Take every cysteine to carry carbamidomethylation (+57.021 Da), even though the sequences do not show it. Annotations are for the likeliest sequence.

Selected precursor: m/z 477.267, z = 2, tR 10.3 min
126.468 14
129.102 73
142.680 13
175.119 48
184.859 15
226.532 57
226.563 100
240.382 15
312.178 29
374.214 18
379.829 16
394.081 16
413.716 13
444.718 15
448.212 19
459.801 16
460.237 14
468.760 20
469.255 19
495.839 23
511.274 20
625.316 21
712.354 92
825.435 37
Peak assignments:
175.119 y1
374.214 y3
468.760 p-NH3++
511.274 y4
625.316 y5
712.354 y6
825.435 y7
Putative IDs:
1. KLSNHAQR - firm, 99%
Calculated mass: 952.5203 Da | Bonds covered: 6 of 7 | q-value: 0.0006

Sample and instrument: Material from Fomitopsis pinicola was analysed. Digestion: trypsin. Acquisition was done on Orbitrap Exploris 480.